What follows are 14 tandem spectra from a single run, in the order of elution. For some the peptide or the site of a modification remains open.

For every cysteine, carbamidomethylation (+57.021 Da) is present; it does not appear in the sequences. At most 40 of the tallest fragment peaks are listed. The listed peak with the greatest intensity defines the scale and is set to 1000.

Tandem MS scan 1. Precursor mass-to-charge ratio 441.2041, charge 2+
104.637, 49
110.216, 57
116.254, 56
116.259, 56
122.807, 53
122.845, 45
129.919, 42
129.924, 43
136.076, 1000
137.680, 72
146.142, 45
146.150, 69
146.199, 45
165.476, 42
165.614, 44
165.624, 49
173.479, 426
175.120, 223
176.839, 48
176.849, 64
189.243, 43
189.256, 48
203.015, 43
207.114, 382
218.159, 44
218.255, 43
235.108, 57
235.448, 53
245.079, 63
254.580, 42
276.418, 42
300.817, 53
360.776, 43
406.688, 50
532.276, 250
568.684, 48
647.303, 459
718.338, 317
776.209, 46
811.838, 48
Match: YADEIDR - good, 95%
Molecular formula: C37H56N10O15; Error: +1.1 ppm; Bond coverage: 4 of 6; From protein: Rubredoxin-oxygen oxidoreductase (roO, Q726B7); Observed mass: 880.394 Da
Ion assignments:
imm(Y): 136.076
y5: 647.303
a2: 207.114
y6: 718.338
y4: 532.276
y1: 175.120
int. DE: 245.079
b2: 235.108

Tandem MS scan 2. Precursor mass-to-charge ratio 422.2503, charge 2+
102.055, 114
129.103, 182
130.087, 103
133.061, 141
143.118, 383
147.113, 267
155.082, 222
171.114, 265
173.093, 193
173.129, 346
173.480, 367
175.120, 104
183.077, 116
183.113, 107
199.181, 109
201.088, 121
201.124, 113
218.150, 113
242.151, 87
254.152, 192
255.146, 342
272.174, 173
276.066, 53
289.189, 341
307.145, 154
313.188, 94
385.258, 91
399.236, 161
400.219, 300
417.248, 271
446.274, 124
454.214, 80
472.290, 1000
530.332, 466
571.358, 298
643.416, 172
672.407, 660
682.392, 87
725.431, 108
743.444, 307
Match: EALLQAAK - firm, 99%
Molecular formula: C37H66N10O12; Error: -0.1 ppm; Bond coverage: 6 of 7; From protein: Transcriptional regulator, TetR family (DVU_1690, Q72BE6); Observed mass: 842.486 Da
Ion assignments:
y5: 530.332
y3: 289.189
y4-NH3: 400.219
y4: 417.248
y1: 147.113
a2: 173.093
y1-H2O: 129.103
y6: 643.416
y4-H2O: 399.236
b2: 201.088
b2-H2O: 183.077
a1: 102.055
y2-NH3: 201.124
y2: 218.150
y1-NH3: 130.087
int. LQA: 313.188

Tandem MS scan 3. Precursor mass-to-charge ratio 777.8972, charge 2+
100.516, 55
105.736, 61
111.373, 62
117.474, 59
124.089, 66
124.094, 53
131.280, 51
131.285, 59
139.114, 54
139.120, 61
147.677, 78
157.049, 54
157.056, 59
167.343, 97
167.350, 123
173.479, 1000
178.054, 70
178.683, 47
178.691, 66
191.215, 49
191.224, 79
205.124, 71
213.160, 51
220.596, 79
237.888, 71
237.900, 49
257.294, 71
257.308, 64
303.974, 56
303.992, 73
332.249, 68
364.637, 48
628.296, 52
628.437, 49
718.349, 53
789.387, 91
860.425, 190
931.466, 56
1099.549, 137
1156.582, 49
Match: VLEGGPAAAAGVQSGDR - good, 90%
Molecular formula: C64H107N21O24; Error: +0.0 ppm; Bond coverage: 7 of 16; From protein: Zinc metalloprotease (DVU_0865, Q72DR4); Observed mass: 1553.780 Da
Ion assignments:
y9: 860.425
y12: 1099.549
y8: 789.387
y10: 931.466
y7: 718.349
b2: 213.160
y13: 1156.582

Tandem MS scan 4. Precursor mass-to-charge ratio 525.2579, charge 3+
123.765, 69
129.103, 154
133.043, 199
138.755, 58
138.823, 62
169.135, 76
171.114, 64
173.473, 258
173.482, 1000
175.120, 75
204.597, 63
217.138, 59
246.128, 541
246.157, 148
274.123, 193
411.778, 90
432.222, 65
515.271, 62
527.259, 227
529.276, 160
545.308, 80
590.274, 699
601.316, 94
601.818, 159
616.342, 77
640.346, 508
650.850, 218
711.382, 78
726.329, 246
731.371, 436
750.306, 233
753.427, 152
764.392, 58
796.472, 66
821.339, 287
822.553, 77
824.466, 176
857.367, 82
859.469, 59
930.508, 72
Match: SRGPEIIACPTCGR - good, 90%
Molecular formula: C63H108N22O21S2; Error: +1.1 ppm; Bond coverage: 6 of 13; From protein: 4-hydroxy-3-methylbut-2-en-1-yl diphosphate synthase (flavodoxin) (ispG, Q72CD9); Observed mass: 1572.752 Da
Ion assignments:
y5: 590.274
b6: 640.346
y7: 821.339
y6: 750.306
b5: 527.259
imm(C(cam)): 133.043
b8: 824.466
b7: 753.427
y1: 175.120
a8: 796.472

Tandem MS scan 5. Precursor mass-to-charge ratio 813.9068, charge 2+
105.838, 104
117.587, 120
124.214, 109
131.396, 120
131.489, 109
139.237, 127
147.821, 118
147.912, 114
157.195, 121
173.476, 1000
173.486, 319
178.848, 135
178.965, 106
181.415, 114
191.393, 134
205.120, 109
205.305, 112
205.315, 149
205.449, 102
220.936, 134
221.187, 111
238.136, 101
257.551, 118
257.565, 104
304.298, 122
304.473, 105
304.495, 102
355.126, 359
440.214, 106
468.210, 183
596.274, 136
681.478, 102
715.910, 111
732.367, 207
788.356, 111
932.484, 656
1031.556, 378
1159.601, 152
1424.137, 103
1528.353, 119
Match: [Gln->pyro-Glu]-QDGALQVSIGQGSVER - good, 90%
Molecular formula: C67H111N21O26; Error: -1.1 ppm; Bond coverage: 5 of 15; From protein: Anaerobic glycerol-3-phosphate dehydrogenase, B subunit, putative (DVU_1939, Q72AQ3); Observed mass: 1625.799 Da
Ion assignments:
y9: 932.484
y10: 1031.556
b4: 355.126
y7: 732.367
b5: 468.210
y11: 1159.601
b6: 596.274
a5: 440.214

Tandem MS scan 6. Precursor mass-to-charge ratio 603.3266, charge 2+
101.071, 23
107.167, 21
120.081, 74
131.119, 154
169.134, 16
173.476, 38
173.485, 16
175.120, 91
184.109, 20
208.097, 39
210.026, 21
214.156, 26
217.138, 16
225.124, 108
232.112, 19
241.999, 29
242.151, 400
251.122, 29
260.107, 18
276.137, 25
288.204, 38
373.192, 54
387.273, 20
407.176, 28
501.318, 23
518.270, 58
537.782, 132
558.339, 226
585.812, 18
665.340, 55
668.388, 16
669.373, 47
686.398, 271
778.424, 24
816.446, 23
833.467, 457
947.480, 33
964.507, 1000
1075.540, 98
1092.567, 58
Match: IQMFQGNVIR - firm, 99%
Molecular formula: C53H88N16O14S; Error: -0.0 ppm; Bond coverage: 9 of 9; From protein: Large ribosomal subunit protein bL19 (rplS, Q72DU4); Observed mass: 1204.639 Da
Ion assignments:
y8: 964.507
y7: 833.467
b2: 242.151
y6: 686.398
y5: 558.339
b2-NH3: 225.124
y9-NH3: 1075.540
y1: 175.120
imm(F): 120.081
y9: 1092.567
b3: 373.192
y6-NH3: 669.373
y2: 288.204
y8-NH3: 947.480
int. QMF: 407.176
a2: 214.156
int. FQ: 276.137
imm(Q): 101.071
y4: 501.318
y7-NH3: 816.446
y3: 387.273
int. QM-CO: 232.112
int. QM: 260.107

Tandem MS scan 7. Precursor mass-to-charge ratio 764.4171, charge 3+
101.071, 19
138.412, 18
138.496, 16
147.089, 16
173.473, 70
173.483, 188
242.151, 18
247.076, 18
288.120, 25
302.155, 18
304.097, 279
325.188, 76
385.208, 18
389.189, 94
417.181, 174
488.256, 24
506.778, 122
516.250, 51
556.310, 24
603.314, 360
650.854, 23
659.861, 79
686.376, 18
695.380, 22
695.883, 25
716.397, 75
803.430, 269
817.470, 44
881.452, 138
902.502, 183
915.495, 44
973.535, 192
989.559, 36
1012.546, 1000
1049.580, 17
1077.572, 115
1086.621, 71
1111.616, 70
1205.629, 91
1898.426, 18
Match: TDATPRPAAPVQLAVSLPETTR - good, 90%
Molecular formula: C99H167N29O33; Error: +0.6 ppm; Bond coverage: 9 of 21; From protein: Lipoprotein, putative (DVU_0609, Q72EG9); Observed mass: 2290.229 Da
Ion assignments:
y5: 603.314
y7: 803.430
y9: 973.535
y8: 902.502
b9: 881.452
b11: 1077.572
b12: 1205.629
b13(2+): 659.861
int. PVQ: 325.188
y6: 716.397
y10: 1086.621
b3: 288.120
b14(2+) M+1: 695.883
b13-H2O(2+): 650.854
b14(2+): 695.380
imm(Q): 101.071
b14-H2O(2+): 686.376
int. QL: 242.151
a11: 1049.580

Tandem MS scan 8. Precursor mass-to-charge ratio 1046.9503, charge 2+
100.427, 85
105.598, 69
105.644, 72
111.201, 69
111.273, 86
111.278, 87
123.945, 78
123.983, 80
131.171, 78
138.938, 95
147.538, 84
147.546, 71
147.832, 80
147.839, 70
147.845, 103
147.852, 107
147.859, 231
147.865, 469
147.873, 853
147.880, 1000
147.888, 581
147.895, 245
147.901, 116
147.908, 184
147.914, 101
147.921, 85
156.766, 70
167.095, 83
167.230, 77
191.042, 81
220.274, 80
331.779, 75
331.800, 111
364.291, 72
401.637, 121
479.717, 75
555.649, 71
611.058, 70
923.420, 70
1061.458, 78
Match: NDSGDTETVLDHTIECMR - tentative, 60%
Observed mass: 2091.886 Da
Ion assignments:
y8: 1061.458
y16-H2O(2+): 923.420

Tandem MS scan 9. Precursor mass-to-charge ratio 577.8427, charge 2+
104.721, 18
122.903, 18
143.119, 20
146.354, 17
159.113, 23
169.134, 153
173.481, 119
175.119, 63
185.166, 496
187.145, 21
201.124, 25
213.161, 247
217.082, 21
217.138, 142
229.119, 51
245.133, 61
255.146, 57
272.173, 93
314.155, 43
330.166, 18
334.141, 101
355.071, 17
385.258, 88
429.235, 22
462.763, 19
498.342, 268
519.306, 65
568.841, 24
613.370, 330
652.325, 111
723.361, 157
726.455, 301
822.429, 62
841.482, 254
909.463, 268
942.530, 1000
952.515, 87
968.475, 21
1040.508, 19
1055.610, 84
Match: VLTDIDLLPR - firm, 99%
Molecular formula: C52H91N13O16; Error: +0.1 ppm; Bond coverage: 9 of 9; From protein: Heterodisulfide reductase, C subunit (hdrC, Q729E7); Observed mass: 1153.671 Da
Ion assignments:
y8: 942.530
a2: 185.166
y5: 613.370
y6: 726.455
y4: 498.342
y7: 841.482
b2: 213.161
y2: 272.173
y3: 385.258
y9: 1055.610
y9-H2O(2+): 519.306
y1: 175.119
y2-NH3: 255.146
int. DI: 229.119
int. DI-CO: 201.124
prec-H2O(2+): 568.841
b4: 429.235
int. TD: 217.082
y8-H2O(2+): 462.763
int. LTD: 330.166
Probably mixed in: LMSVAGAYWR, charge 2, m/z 577.30; its peaks: b2 245.133, y5 652.325, y6 723.361, y7 822.429, y8 909.463, y9 1040.508

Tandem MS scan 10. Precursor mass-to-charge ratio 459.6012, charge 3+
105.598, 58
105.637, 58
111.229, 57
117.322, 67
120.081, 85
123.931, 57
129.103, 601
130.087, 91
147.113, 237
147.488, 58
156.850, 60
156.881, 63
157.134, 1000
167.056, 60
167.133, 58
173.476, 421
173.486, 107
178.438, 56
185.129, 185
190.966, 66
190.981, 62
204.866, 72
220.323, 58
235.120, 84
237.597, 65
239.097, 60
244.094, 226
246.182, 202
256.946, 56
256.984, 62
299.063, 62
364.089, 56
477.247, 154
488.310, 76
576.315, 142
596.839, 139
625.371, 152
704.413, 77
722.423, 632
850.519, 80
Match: AIENVKPHLEVK - firm, 99%
Molecular formula: C62H105N17O18; Error: -0.4 ppm; Bond coverage: 7 of 11; From protein: Small ribosomal subunit protein uS7 (rpsG, Q72CI4); Observed mass: 1375.782 Da
Ion assignments:
a2: 157.134
y6: 722.423
y1-H2O: 129.103
y1: 147.113
int. EN: 244.094
y2: 246.182
b2: 185.129
int. PHLE: 477.247
y5: 625.371
int. PHLEV: 576.315
y10(2+): 596.839
y1-NH3: 130.087
int. PH: 235.120
y7: 850.519
y6-H2O: 704.413
y4: 488.310

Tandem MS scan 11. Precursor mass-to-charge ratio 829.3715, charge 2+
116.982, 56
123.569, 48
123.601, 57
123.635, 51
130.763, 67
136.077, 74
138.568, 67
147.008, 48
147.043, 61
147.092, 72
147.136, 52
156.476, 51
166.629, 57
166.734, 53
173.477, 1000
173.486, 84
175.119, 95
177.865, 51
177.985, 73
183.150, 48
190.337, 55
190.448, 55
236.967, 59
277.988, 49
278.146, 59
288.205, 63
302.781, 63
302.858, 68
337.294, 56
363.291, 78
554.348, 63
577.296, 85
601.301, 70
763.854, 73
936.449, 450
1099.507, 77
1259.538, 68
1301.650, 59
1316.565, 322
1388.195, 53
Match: MPLGCYPFDSISDR - firm, 99%
Molecular formula: C72H108N18O23S2; Error: +0.5 ppm; Bond coverage: 7 of 13; From protein: Dihydroorotate dehydrogenase, electron transfer subunit (pyrK, Q725W0); Observed mass: 1656.728 Da
Ion assignments:
y8: 936.449
y11: 1316.565
y1: 175.119
y5: 577.296
y9: 1099.507
imm(Y): 136.077
y13(2+): 763.854
y10: 1259.538

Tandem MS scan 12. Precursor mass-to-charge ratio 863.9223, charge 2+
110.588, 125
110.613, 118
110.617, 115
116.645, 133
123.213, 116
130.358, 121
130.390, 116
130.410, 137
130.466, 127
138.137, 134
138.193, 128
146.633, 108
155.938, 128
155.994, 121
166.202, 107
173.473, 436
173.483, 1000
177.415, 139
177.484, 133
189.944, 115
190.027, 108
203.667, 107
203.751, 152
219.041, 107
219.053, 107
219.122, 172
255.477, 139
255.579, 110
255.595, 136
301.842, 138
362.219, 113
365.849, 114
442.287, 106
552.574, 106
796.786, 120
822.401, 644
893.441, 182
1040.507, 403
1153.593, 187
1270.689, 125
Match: EAMELIFAPGFSSAEK - good, 90%
Molecular formula: C78H119N17O25S; Error: +1.0 ppm; Bond coverage: 4 of 15; From protein: Chemotaxis protein CheA (cheA-3, Q72AC5); Observed mass: 1725.830 Da
Ion assignments:
y8: 822.401
y10: 1040.507
y11: 1153.593
y9: 893.441

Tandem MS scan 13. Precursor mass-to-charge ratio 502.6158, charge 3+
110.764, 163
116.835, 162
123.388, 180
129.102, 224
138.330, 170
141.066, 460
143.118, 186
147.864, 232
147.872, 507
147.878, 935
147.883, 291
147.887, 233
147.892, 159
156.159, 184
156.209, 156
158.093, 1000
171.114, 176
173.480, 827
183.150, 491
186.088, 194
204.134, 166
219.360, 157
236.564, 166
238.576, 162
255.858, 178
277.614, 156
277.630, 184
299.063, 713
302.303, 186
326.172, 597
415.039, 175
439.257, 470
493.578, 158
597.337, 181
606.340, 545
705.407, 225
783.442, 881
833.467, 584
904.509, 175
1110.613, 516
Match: NAPIDLVSVAEHLK - good, 90%
Molecular formula: C67H112N18O21; Error: +0.4 ppm; Bond coverage: 4 of 13; From protein: Replicative DNA helicase (dnaB, Q72DH0); Observed mass: 1504.826 Da
Ion assignments:
a2: 158.093
y7: 783.442
int. PID: 326.172
y10: 1110.613
int. PIDL: 439.257
b7-H2O: 705.407
y1-H2O: 129.102
b2: 186.088
y5: 597.337

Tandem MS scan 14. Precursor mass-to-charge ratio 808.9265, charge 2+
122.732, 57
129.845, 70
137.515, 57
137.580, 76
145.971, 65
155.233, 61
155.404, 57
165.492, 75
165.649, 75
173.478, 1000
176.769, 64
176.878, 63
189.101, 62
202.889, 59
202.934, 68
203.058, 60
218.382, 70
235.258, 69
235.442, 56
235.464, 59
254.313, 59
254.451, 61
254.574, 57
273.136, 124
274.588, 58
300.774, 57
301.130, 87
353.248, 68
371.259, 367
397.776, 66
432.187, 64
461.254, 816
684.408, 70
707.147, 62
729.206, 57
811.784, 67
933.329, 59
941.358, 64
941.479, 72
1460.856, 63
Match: HYTDGLFVPAVGAAAK - tentative, 60%
Observed mass: 1615.838 Da
Ion assignments:
a2: 273.136
b2: 301.130
y8: 684.408

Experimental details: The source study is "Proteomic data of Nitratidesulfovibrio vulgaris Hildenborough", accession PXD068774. Derived from Nitratidesulfovibrio vulgaris str. Hildenborough. Cell pellets freeze-thaw lysed, deoxycholate, DTT/IAA, in-solution trypsin digestion, BSA spike, C18 ziptip desalting; nanoLC C18 120-min gradient, Orbitrap Fusion positive mode, CID MS2 in ion trap, label-free. Proteolytic enzyme: trypsin. Instrument = Orbitrap Fusion; fragmentation = HCD.